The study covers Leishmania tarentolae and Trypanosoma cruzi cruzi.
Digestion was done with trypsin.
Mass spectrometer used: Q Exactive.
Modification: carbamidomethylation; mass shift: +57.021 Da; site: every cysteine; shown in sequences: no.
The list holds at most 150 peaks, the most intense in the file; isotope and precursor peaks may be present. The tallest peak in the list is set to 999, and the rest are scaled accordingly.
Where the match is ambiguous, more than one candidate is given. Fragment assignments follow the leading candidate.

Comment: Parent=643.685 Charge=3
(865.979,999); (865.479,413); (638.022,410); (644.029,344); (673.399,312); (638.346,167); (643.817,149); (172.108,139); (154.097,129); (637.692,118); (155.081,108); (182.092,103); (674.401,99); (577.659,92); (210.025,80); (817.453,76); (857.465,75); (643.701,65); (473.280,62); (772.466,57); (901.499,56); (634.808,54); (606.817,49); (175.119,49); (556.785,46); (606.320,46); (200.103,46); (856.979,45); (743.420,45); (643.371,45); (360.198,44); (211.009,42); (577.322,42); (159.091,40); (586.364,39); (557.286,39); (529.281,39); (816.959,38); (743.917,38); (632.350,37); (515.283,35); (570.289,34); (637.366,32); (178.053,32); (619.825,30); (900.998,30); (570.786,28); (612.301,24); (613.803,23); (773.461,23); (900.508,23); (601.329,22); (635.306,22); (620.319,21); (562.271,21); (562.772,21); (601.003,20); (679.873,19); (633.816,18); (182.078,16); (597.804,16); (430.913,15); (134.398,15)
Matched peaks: imm(W) = 159.091, a2 = 172.108, y1 = 175.119, b2-H2O = 182.092, b2 = 200.103, y3 = 360.198, y4 = 473.280, b9-H2O++ = 570.289, b9-H2O++ isotope = 570.786, y14+++ = 577.322, y5 = 586.364, y15+++ = 601.003, y10++ = 601.329, b10-H2O++ = 619.825, b10-NH3++ = 620.319, precursor-H2O+++ = 637.692, precursor-NH3+++ = 638.022, y6 = 673.399, y6 isotope = 674.401, y12++ = 743.420, y12++ isotope = 743.917, y7 = 772.466, y13++ = 816.959, y14-NH3++ = 856.979, b7 = 857.465, y14++ = 865.479, y15++ = 900.998, y15++ isotope = 901.499
Suggested sequence: QAPFKRENWVSLIQGR (secure, 99%)
Mods: none
Molecular formula: C87H137N27O23
Intensity explained: 45%
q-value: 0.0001
Residues the ladder does not order: K5-R6, N8-W9, Q14-G15